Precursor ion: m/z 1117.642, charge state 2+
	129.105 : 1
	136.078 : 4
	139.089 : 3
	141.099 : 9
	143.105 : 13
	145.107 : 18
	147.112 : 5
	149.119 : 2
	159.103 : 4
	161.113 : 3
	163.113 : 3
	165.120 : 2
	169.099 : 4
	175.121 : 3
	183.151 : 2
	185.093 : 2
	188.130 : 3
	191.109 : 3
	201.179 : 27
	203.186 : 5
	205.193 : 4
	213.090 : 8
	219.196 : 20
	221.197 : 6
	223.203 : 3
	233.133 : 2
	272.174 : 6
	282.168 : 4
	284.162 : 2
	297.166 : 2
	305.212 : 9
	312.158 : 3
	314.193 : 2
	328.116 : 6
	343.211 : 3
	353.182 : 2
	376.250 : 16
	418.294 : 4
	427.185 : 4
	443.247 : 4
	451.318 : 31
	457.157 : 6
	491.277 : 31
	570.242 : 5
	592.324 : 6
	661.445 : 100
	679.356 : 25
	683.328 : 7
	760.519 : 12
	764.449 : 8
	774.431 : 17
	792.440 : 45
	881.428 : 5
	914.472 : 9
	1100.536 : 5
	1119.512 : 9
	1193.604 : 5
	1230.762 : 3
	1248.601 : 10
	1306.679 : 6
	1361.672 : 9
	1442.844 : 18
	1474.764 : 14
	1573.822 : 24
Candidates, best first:
  [iTRAQ8plex]-ADTSIPDDELLVPLK[iTRAQ8plex] [firm, 99%]
Chemical formula: C86[13C]14H168N22[15N]2O32
Calculated monoisotopic mass: 2233.2667 Da
Explained intensity: 47%
Observed mass: 2233.269 Da
Order not shown by the fragments: P6-D7, D8-E9, P13-L14
Matched peaks: 451.318 is y1; 760.519 is y4; 1230.762 is y8; 1442.844 is y10; 376.250 is b1; 491.277 is b2; 592.324 is b3; 679.356 is b4; 792.440 is b5; 1248.601 is b9; 1361.672 is b10; 1474.764 is b11; 1573.822 is b12; 774.431 is b5-H2O; 764.449 is a5; 328.116 is internal-PDD; 457.157 is internal-PDDE; 570.242 is internal-PDDEL; 683.328 is internal-PDDELL; 305.212 is cleaved tag

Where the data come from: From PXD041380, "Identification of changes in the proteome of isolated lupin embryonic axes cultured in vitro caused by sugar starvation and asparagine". The study covers Lupinus albus and Lupinus mutabilis. The study asks how sugar starvation and asparagine feeding change the proteome of lupin embryonic axes, with a focus on lipid breakdown, peroxisomes and autophagy. Embryonic axes of white lupin and Andean lupin were isolated from imbibed seeds and cultured for 96 h in the dark on Heller medium with or without 60 mM sucrose, each with or without 35 mM asparagine. Proteins were compared by multiplexed iTRAQ labelling in three independent experiments. Recorded for this sample: material: embryonic axes; time: 96 h in vitro culture; medium: Heller medium. Protein digestion was performed with trypsin. The experiment used Q Exactive as its mass spectrometer.